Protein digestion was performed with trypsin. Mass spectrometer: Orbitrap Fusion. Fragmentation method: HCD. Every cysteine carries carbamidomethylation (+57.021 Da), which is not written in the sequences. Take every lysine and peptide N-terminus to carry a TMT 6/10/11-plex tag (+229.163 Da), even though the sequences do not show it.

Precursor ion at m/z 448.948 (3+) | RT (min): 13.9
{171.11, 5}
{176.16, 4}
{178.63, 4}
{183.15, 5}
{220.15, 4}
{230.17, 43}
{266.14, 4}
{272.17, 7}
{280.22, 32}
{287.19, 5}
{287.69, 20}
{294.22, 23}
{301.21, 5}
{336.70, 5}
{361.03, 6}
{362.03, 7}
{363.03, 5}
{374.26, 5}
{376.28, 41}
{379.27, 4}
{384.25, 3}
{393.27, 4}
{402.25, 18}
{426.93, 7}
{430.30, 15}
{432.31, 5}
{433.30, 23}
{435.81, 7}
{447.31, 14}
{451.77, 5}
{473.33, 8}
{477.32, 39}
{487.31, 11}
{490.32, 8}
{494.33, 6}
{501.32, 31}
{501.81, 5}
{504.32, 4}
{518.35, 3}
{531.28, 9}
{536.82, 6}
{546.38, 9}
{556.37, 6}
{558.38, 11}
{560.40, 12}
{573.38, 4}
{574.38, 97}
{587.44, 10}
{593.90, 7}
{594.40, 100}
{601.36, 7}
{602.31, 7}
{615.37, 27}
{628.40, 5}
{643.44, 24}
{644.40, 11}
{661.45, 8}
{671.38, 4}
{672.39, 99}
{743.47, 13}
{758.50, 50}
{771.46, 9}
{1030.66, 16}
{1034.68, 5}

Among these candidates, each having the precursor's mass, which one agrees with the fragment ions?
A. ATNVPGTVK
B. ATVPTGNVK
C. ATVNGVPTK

Select C (ATVNGVPTK).

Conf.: 0.99
Annotated peaks: tag ion = 230.17, y3++ = 287.69, b1 = 301.21, a2 = 374.26, y1 = 376.28, b2-H2O = 384.25, b2 = 402.25, a3 = 473.33, y2 = 477.32, b3 = 501.32, y3-H2O = 556.37, y3 = 574.38, b4 = 615.37, a5 = 644.40, b5 = 672.39, a6 = 743.47, b6 = 771.46